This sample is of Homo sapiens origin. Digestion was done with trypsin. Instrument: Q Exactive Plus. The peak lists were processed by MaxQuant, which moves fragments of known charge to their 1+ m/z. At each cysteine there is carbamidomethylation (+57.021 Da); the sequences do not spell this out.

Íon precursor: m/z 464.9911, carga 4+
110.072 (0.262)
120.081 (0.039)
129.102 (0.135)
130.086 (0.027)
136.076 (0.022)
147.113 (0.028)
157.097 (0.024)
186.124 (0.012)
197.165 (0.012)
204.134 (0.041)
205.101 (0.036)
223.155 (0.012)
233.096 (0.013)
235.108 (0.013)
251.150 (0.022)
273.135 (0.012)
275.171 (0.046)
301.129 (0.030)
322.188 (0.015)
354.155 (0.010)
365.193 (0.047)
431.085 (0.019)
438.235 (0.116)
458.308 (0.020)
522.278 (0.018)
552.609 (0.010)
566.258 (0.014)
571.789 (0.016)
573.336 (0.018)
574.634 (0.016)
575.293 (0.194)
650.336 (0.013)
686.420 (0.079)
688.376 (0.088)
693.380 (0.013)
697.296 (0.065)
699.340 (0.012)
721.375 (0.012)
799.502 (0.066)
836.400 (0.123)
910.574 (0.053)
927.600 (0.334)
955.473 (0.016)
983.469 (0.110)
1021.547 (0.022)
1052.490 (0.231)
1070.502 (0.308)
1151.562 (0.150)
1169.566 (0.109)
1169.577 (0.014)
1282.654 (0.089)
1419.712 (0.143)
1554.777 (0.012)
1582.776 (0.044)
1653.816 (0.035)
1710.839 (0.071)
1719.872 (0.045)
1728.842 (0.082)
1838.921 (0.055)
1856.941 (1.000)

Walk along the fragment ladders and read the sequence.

In neutral form, the 4+ precursor at m/z 464.9911 has a mass of 1855.935 Da.

With water plus a proton (19.018) as the starting point, the y ladder from the C-terminus reads:
y1 147.113: +128.095 = K
y2 204.134: +57.021 = G
y3 275.171: +71.037 = A
y4 438.235: +163.064 = Y
y5 575.293: +137.058 = H
y6 688.376: +113.083 = L/I
y? 1021.547: +333.171 = a stretch of undetermined residues
y? 1719.872: +698.325 = a stretch of undetermined residues
Remaining mass between the last y ion and MH+: 137.07 = H

Beginning at a proton (1.007), read the b ions from the N-terminus:
b2 251.150: +250.143 = a gap that may be H + L/I (this step gives no order)
b4 522.278: +271.128 = a gap that may be D + R (this step gives no order)
b5 650.336: +128.058 = Q
b6 721.375: +71.039 = A
b7 836.400: +115.025 = D
b8 983.469: +147.069 = F
b9 1070.502: +87.033 = S
b10 1169.566: +99.064 = V
b11 1282.654: +113.088 = L/I
b12 1419.712: +137.058 = H
b13 1582.776: +163.064 = Y
b14 1653.816: +71.040 = A
b15 1710.839: +57.023 = G
Last b ion to MH+ minus water: 128.09 = K

Joining the ladders at b 251.150 and y 1719.872: 113.07 = L/I

Sequence with mass gaps: HL(271.128 Da)QADFSVLHYAGK. L is written for L/I.

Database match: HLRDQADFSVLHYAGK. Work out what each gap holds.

RD accounts for the 271.128 gap (calc. 271.128).
The whole peptide comes to 1855.933 Da, against 1855.935 measured.

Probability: 0.99
Peak assignments:
147.113: y1+
204.134: y2+
275.171: y3+
438.235: y4+
575.293: y5+
688.376: y6+
1021.547: y9+
1719.872: y15+
251.150: b2+
522.278: b4+
650.336: b5+
721.375: b6+
836.400: b7+
983.469: b8+
1070.502: b9+
1169.566: b10+
1282.654: b11+
1419.712: b12+
1582.776: b13+
1653.816: b14+
1710.839: b15+
129.102: y1-H2O+
130.086: y1-NH3+
186.124: y2-H2O+
1052.490: b9-H2O+
1151.562: b10-H2O+
223.155: a2+
693.380: a6+
955.473: a8+
1554.777: a13+
1856.941: prec+
235.108: internal FS
273.135: internal HY-CO
301.129: internal HY
110.072: immonium H
120.081: immonium F
136.076: immonium Y